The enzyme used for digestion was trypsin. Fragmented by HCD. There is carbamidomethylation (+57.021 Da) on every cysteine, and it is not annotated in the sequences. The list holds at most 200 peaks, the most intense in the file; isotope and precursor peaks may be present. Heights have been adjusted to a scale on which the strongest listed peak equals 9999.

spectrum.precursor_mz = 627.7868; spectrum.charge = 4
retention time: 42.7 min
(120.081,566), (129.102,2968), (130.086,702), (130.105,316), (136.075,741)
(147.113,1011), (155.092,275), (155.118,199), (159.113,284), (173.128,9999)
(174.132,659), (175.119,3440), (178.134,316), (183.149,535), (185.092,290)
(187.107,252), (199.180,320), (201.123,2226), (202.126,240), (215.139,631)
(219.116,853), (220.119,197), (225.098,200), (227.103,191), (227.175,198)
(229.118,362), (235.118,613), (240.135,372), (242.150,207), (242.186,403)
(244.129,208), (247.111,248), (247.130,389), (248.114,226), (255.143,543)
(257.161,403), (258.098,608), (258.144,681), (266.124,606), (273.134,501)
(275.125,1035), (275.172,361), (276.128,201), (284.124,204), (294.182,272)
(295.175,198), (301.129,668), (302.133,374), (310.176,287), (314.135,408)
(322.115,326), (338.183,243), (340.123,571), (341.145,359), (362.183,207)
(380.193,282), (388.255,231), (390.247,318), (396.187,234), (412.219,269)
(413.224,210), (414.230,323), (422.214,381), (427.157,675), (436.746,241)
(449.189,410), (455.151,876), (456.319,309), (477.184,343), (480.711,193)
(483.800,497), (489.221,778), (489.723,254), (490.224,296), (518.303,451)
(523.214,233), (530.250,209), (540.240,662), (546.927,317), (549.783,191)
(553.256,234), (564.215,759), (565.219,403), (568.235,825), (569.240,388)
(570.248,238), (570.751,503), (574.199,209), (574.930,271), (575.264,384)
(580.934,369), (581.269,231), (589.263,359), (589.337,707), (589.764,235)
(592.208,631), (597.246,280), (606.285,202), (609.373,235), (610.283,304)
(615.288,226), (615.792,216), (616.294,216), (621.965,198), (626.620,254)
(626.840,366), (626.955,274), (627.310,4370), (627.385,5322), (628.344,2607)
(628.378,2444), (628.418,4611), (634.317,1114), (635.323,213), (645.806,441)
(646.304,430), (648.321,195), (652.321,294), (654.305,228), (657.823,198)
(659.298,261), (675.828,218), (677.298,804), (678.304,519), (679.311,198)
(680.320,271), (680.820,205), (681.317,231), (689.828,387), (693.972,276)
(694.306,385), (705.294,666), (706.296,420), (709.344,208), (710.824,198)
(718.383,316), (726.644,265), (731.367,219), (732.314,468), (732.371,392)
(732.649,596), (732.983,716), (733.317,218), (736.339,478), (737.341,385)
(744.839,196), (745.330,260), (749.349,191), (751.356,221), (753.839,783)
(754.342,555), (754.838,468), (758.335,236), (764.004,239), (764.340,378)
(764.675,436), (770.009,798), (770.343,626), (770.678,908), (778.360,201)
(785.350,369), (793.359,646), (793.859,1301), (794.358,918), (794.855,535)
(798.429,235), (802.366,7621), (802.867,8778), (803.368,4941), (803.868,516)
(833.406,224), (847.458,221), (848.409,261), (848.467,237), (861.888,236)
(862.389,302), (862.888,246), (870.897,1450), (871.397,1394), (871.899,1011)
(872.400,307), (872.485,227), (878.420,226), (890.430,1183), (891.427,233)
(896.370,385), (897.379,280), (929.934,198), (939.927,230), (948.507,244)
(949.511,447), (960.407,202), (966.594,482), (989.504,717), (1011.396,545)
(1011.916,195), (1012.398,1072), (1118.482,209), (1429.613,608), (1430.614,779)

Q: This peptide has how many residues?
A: It contains 21 residues.

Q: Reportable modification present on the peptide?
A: No, none.

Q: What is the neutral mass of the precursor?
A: Take the m/z, subtract 1.00728, multiply what remains by 4, and you get 2507.118 Da.

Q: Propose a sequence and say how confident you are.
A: SLLDSDHHPSEIAESHRFCDR [0.99]

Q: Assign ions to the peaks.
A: immonium F 120.081, a2 173.128, a2 iso1 174.132, y1 175.119, b2 201.123, b2 iso1 202.126, PSE internal 314.135, SDH-18 internal 322.115, SDH internal 340.123, DSDH internal 455.151, SDHH internal 477.184, y7-17^2 480.711, y7^2 489.221, y7^2 iso1 489.723, y7^2 iso2 490.224, y14^3 580.934, y14^3 iso1 581.269, y9^2 589.263, y9^2 iso1 589.764, y4 597.246, y10^2 645.806, y10^2 iso1 646.304, y17^3 693.972, y17^3 iso1 694.306, y18^3 732.314, y18^3 iso1 732.649, y18^3 iso2 732.983, y18^3 iso3 733.317, y12-18^2 744.839, y12-17^2 745.330, y12^2 753.839, y12^2 iso1 754.342, y12^2 iso2 754.838, y19^3 770.009, y19^3 iso1 770.343, y19^3 iso2 770.678, y13-18^2 793.359, y13-17^2 793.859, y13-17^2 iso1 794.358, y13-17^2 iso2 794.855, y13^2 802.366, y13^2 iso1 802.867, y13^2 iso2 803.368, y13^2 iso3 803.868, y14-18^2 861.888, y14-17^2 862.389, y14-17^2 iso1 862.888, y14^2 870.897, y14^2 iso1 871.397, y14^2 iso2 871.899, y14^2 iso3 872.400, y7-17 960.407

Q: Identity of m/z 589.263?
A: The signal at m/z 589.263 is annotated y9^2: the last 9 residues (AESHRFCDR), charge 2+.

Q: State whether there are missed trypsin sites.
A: 1 left uncut: after R17.

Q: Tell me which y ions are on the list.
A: y1, y4, y7, y9, y10, y12, y13, y14, y17, y18 and y19.

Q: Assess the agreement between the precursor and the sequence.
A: Error -2.7 ppm vs. calculated m/z 627.7885.